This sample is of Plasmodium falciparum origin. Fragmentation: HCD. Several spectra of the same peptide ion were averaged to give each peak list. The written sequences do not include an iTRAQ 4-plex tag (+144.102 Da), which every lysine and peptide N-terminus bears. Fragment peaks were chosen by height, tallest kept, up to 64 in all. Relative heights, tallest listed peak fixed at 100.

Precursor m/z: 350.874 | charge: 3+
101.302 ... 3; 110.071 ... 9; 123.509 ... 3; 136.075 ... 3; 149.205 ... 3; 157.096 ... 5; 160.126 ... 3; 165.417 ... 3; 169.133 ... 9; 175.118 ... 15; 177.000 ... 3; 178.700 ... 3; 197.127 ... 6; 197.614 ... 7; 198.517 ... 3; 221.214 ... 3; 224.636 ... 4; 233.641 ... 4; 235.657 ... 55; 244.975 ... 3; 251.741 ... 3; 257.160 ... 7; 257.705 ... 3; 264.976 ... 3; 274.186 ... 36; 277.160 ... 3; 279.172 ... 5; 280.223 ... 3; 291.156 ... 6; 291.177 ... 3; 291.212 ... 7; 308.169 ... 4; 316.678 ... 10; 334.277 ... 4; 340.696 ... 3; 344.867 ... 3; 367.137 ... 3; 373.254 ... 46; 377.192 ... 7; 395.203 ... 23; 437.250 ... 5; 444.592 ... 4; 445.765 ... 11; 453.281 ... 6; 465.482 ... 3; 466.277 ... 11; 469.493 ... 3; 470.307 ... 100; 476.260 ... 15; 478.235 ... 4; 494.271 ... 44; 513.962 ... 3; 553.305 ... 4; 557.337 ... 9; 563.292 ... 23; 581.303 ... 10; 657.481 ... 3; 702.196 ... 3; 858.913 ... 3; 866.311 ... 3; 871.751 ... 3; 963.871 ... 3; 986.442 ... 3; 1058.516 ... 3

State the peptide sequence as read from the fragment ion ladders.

From precursor m/z 350.874 and charge 3+, the neutral mass comes to 1049.600 Da.

y series, C-terminal residue first, counted from water plus a proton (19.018):
y1 175.118: +156.100 = R
y2 274.186: +99.068 = V
y3 373.254: +99.068 = V
y4 470.307: +97.053 = P
y5 557.337: +87.030 = S
Whole peptide (MH+) minus the last y ion: 493.27 = a gap that this step does not resolve

b series, read from the N-terminus, beginning at a proton (1.007):
b1 308.169: +307.162 = Y with the terminal +144.10
b2 395.203: +87.034 = S
b3 494.271: +99.068 = V
b4 581.303: +87.032 = S

We match the spectrum to YSVSPVVR, calculated mass 1049.599 Da.

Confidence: confident
Fragment annotation: immonium Y at 136.075 | internal PV-CO at 169.133 | y1 at 175.118 | internal PV at 197.127 | y4++ at 235.657 | y2-NH3 at 257.160 | y2 at 274.186 | y5++ at 279.172 | b1 at 308.169 | precursor-H2O+++ at 344.867 | y3 at 373.254 | b2-H2O at 377.192 | b2 at 395.203 | y4-NH3 at 453.281 | a3 at 466.277 | y4 at 470.307 | b3-H2O at 476.260 | b3 at 494.271 | a4 at 553.305 | y5 at 557.337 | b4-H2O at 563.292 | b4 at 581.303